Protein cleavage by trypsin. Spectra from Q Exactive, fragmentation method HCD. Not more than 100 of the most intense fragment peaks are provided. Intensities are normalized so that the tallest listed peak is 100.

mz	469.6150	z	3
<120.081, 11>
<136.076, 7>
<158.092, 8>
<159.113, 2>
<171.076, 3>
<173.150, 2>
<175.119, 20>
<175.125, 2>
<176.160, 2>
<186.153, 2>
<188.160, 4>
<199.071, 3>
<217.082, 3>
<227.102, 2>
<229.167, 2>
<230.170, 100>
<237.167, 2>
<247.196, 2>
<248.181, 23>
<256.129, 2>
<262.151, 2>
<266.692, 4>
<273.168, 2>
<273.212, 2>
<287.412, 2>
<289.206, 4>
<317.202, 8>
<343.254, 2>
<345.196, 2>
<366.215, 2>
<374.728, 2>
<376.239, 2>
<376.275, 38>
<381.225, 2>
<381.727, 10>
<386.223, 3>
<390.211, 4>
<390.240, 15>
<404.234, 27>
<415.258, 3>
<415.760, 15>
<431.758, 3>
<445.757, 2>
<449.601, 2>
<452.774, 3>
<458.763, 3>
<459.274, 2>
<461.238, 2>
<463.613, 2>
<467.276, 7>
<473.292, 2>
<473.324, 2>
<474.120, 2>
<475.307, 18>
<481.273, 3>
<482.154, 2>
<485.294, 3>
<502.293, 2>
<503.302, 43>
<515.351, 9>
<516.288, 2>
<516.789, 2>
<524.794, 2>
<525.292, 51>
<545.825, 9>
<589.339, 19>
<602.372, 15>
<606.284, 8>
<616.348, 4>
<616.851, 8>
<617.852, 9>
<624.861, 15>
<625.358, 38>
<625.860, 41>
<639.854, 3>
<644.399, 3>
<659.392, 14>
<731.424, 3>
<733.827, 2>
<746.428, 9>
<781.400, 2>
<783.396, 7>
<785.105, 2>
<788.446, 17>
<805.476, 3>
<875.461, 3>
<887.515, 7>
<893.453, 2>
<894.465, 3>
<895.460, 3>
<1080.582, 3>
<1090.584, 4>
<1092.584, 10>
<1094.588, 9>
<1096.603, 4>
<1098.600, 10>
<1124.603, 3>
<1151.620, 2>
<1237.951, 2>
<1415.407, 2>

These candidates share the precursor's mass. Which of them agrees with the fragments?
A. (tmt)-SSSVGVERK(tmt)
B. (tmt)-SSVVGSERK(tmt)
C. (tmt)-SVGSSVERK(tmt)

Best fit: B

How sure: confident
Peak labels: whole tag at 230.170, y2²⁺ at 266.692, a1 at 289.206, b1 at 317.202, y4-NH3²⁺ at 366.215, y4²⁺ at 374.728, a2 at 376.239, y1 at 376.275, b2-H2O at 386.223, b2 at 404.234, y6²⁺ at 452.774, precursor-H2O³⁺ at 463.613, a3 at 475.307, b3-H2O at 485.294, b3 at 503.302, y2-NH3 at 515.351, b8²⁺ at 516.288, b8²⁺ M+1 at 516.789, y8²⁺ at 545.825, b4 at 602.372, y3-NH3 at 644.399, b5 at 659.392, y4-NH3 at 731.424, b6 at 746.428, y5-NH3 at 788.446, y5 at 805.476, b7 at 875.461, y6-NH3 at 887.515